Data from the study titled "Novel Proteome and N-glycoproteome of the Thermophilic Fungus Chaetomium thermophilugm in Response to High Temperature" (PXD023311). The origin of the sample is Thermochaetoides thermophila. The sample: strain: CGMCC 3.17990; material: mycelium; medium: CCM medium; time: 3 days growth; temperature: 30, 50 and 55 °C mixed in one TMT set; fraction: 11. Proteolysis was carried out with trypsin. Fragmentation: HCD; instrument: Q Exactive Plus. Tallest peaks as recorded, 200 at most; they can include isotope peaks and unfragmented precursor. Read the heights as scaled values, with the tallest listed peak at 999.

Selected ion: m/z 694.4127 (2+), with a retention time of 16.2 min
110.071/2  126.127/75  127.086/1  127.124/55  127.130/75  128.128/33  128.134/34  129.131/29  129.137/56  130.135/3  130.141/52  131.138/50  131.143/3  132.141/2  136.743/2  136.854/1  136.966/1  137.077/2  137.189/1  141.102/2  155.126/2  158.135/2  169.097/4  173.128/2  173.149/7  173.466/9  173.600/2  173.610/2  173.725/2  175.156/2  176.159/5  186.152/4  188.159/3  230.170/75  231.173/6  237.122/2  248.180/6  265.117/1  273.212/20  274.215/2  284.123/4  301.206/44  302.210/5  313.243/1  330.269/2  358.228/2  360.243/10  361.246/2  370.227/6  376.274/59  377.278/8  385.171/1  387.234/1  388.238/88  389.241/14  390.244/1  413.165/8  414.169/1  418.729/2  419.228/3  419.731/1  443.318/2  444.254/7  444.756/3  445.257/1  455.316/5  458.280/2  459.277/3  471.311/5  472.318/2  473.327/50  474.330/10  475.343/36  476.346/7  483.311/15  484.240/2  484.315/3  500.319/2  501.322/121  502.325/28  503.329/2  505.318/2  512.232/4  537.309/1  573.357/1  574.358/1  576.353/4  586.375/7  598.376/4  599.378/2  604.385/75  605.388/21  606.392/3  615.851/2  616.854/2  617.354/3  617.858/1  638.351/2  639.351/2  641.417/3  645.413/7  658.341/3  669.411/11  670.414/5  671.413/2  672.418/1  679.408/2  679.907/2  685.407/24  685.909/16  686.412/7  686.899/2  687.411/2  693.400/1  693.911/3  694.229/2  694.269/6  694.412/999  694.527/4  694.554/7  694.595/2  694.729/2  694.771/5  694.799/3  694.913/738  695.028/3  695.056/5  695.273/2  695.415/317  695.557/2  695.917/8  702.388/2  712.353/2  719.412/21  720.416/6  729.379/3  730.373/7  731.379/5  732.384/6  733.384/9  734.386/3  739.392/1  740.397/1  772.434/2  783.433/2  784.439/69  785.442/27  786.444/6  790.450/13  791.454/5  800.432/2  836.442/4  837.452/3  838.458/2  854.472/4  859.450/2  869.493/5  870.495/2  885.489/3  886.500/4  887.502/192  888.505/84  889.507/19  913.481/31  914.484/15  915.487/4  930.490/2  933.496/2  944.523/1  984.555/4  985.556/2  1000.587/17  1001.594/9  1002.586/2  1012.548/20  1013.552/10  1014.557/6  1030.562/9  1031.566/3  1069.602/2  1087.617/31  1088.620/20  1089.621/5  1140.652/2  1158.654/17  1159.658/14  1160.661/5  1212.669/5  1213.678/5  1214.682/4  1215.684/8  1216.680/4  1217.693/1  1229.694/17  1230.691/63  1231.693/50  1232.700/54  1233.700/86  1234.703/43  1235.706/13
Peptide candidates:
- (+229.16)-ASLPADEVK(+229.16) (prob. 99%)
PTMs: a TMT 6/10/11-plex tag on the N-terminus and a TMT 6/10/11-plex tag on K9 | Chemical formula: C56[13C]8H108N12[15N]2O19 | Monoisotopic mass: 1386.8124 Da | Precursor error: -1.1 ppm | Share of listed intensity explained: 63% | Bonds covered: 8 of 8 | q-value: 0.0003 | Protein match: CRAL-TRIO domain-containing protein (CTHT_0016350, G0S286) | Organism: Chaetomium thermophilum | Neutral mass: 1386.811 Da
Fragment matches: 126.13 reporter; 127.12 reporter; 127.13 reporter; 128.13 reporter; 128.13 reporter; 129.13 reporter; 129.14 reporter; 130.14 reporter; 130.14 reporter; 131.14 reporter; 131.14 reporter; 132.14 reporter isotope; 141.10 internal PA-CO; 169.10 internal PA; 230.17 cleaved tag; 231.17 cleaved tag isotope; 273.21 a1+; 274.22 a1+ isotope; 284.12 internal PAD; 301.21 b1+; 302.21 b1+ isotope; 360.24 a2+; 361.25 a2+ isotope; 370.23 b2-H2O+; 376.27 y1+; 377.28 y1+ isotope; 388.24 b2+; 389.24 b2+ isotope; 390.24 b2+ 2nd isotope; 413.17 internal PADE; 414.17 internal PADE isotope; 444.25 y6++; 444.76 y6++ isotope; 445.26 y6++ 2nd isotope; 473.33 a3+; 474.33 a3+ isotope; 475.34 y2+; 476.35 y2+ isotope; 483.31 b3-H2O+; 484.32 b3-H2O+ isotope; 501.32 b3+; 502.33 b3+ isotope; 503.33 b3+ 2nd isotope; 512.23 internal PADEV; 586.38 y3-H2O+; 598.38 b4+; 599.38 b4+ isotope; 604.39 y3+; 605.39 y3+ isotope; 606.39 y3+ 2nd isotope; 641.42 a5+; 669.41 b5+; 670.41 b5+ isotope; 671.41 b5+ 2nd isotope; 672.42 b5+ 3rd isotope; 685.41 parent-H2O++; 685.91 parent-H2O++ isotope; 686.41 parent-H2O++ 2nd isotope; 694.41 parent++; 702.39 y4-NH3+; 719.41 y4+; 720.42 y4+ isotope; 772.43 y5-H2O+; 784.44 b6+; 785.44 b6+ isotope; 786.44 b6+ 2nd isotope; 790.45 y5+; 791.45 y5+ isotope; 869.49 y6-H2O+; 870.50 y6-H2O+ isotope; 885.49 a7+; 887.50 y6+; 888.51 y6+ isotope; 889.51 y6+ 2nd isotope; 913.48 b7+; 914.48 b7+ isotope; 915.49 b7+ 2nd isotope; 984.56 a8+; 985.56 a8+ isotope; 1000.59 y7+; 1001.59 y7+ isotope; 1012.55 b8+; 1013.55 b8+ isotope; 1014.56 b8+ 2nd isotope; 1069.60 y8-H2O+; 1087.62 y8+; 1088.62 y8+ isotope; 1089.62 y8+ 2nd isotope